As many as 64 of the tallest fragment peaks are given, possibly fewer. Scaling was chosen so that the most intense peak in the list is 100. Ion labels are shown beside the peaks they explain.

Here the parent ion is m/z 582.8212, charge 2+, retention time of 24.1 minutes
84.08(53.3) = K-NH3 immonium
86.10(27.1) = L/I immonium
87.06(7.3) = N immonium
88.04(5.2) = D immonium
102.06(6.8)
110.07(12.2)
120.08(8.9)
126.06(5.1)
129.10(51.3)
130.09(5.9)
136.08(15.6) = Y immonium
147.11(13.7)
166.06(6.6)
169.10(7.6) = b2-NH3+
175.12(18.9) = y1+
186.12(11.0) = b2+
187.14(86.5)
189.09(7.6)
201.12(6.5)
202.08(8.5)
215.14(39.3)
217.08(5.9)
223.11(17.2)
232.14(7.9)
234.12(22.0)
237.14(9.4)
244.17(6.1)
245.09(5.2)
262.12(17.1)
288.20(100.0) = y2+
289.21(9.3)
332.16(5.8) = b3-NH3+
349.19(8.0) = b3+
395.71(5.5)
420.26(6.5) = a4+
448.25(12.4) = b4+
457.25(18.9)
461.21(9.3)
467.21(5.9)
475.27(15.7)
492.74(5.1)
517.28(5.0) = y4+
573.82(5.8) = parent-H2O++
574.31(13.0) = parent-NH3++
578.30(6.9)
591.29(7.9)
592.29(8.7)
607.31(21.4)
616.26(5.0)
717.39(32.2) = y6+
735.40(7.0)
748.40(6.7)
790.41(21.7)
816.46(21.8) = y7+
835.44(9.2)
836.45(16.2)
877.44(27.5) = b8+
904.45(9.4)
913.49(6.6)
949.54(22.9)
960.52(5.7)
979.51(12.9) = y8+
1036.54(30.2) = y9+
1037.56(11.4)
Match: KGYVSINDIR [0.99]
Chemical formula: C51H85N15O16 | Protein: Glycerol-3-phosphate dehydrogenase (PSYICH_LOCUS5953, A0A9P0CNW8) | Location: 636-645 | Measured neutral mass: 1163.628 Da

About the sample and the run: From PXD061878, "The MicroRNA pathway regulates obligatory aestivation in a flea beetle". The sample was prepared from Psylliodes chrysocephalus. Sample conditions: material: whole body, adult females (pool of 4). Protease: trypsin. Fragmentation was carried out by HCD, with Q Exactive as the instrument.